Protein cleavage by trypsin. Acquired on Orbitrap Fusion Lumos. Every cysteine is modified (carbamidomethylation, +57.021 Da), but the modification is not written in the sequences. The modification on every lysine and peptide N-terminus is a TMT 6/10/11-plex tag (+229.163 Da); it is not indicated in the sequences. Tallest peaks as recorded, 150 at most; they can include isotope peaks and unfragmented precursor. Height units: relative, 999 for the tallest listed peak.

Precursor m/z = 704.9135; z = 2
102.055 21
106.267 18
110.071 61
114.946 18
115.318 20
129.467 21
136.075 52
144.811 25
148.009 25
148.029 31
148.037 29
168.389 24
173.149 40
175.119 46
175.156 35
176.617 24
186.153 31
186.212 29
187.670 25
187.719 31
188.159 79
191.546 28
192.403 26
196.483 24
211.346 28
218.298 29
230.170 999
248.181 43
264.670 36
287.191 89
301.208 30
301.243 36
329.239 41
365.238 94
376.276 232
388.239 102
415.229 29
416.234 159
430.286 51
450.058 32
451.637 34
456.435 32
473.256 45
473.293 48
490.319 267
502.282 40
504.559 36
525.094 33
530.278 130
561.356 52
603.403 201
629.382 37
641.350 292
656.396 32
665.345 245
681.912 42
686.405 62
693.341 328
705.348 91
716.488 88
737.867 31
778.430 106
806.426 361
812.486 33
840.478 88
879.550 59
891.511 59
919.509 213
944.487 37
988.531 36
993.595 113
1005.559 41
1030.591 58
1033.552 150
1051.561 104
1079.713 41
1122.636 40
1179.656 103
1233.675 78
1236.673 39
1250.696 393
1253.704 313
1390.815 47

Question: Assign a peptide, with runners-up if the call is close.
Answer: GEGGYLLNK - 0.99

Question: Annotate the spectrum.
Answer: E immonium at 102.055, Y immonium at 136.075, whole tag at 230.170, b1 at 287.191, y1 at 376.276, a2 at 388.239, b2 at 416.234, b3 at 473.256, y2-NH3 at 473.293, y2 at 490.319, a4 at 502.282, b4 at 530.278, y3 at 603.403, a5 at 665.345, b5 at 693.341, y4 at 716.488, a6 at 778.430, b6 at 806.426, y5 at 879.550, a7 at 891.511, b7 at 919.509, y7 at 993.595, a8 at 1005.559, b8 at 1033.552, y8 at 1122.636

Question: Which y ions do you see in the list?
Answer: y1, y2, y3, y4, y5, y7 and y8.

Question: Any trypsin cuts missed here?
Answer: None.